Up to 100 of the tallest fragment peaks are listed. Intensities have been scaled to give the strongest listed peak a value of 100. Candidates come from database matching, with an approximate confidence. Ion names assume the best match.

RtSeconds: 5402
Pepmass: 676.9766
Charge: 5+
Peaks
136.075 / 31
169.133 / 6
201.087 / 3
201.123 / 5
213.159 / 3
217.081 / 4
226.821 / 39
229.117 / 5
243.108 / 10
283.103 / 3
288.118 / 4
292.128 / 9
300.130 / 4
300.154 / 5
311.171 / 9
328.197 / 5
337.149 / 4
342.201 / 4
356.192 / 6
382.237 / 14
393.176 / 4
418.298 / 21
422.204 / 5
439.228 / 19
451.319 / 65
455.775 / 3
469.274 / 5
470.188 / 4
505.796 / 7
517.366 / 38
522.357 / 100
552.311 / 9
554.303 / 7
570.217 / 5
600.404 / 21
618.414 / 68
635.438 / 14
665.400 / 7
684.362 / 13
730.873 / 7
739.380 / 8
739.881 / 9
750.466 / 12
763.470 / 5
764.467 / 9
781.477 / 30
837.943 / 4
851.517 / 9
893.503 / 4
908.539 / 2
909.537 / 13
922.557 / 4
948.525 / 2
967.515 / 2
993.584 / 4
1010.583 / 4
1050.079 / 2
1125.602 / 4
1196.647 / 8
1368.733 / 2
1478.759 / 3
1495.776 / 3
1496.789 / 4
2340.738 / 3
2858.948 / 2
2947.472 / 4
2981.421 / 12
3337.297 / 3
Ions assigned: 522.36 y2, 618.41 b3, 451.32 y1, 517.37 b2, 136.08 immonium Y, 781.48 b4, 418.30 b1, 600.40 b3-H2O, 439.23 int. QPVN, 635.44 y3, 909.54 b5, 750.47 y4, 243.11 int. NQ, 552.31 int. PVNQI, 851.52 y5, 311.17 int. PVN, 292.13 int. YQ, 1196.65 b8, 665.40 int. PVNQIL, 356.19 int. NQI, 201.12 int. VT, 229.12 int. VE, 763.47 b4-H2O, 469.27 int. NQIL, 300.15 int. VEA, 288.12 int. TDA, 1125.60 b7, 1010.58 b6, 1496.79 b11 13C, 342.20 int. LVE, 393.18 int. TYQ, 300.13 int. NGQ, 217.08 int. TD, 922.56 y6, 993.58 y7, 1495.78 b11, 213.16 int. LV, 201.09 int. EA
Sequences that fit:
* [+304.2071]-LVTYQTDANGQPVNQILVEAATDIAK[+304.2071]: very strong, 99%
Chemical formula: C137[13C]14H248N34[15N]4O48; Calculated monoisotopic mass: 3379.8484 Da; Precursor error: -0.5 ppm; Share of listed intensity explained: 75%; Observed mass: 3379.847 Da

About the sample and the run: For digestion, trypsin was used. The peptides were measured on Orbitrap Fusion Lumos.